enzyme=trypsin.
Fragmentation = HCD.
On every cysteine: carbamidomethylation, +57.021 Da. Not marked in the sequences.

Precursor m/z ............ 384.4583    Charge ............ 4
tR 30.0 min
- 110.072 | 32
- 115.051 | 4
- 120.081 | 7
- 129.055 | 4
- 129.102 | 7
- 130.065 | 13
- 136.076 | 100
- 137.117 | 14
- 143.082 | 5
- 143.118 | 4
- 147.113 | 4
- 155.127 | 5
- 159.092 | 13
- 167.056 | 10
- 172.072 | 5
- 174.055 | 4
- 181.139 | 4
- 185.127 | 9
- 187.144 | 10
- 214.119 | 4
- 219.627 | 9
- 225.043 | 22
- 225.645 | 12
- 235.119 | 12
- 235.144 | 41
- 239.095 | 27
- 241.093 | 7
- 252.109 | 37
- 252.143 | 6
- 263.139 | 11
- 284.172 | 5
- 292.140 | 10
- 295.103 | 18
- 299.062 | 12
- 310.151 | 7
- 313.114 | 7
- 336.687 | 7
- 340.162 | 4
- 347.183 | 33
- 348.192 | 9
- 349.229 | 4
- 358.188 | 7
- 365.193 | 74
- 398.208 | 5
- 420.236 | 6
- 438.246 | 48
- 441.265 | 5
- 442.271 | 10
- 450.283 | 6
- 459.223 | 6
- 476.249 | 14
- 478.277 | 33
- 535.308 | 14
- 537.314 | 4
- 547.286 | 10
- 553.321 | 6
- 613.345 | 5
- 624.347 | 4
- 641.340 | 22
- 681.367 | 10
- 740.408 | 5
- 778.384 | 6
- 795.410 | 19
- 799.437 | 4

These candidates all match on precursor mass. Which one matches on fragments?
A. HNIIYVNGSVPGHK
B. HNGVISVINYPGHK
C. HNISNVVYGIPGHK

Best fit: A
Tally of matched b and y ions: 14 for A, 5 for B and 6 for C.

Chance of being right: 99%
Ions assigned:
H immonium: 110.07
y1-H2O: 129.10
Y immonium: 136.08
y1: 147.11
NG internal: 172.07
VN internal: 214.12
y4 2+: 219.63
YV-CO internal: 235.14
b2: 252.11
YV internal: 263.14
y2: 284.17
PGH internal: 292.14
b3-H2O: 347.18
b3: 365.19
y8 2+: 398.21
y4-H2O: 420.24
y4: 438.25
a4: 450.28
b4: 478.28
y5: 537.31
a5: 613.35
y6: 624.35
b5: 641.34
y7: 681.37
b6: 740.41
y8-NH3: 778.38
y8: 795.41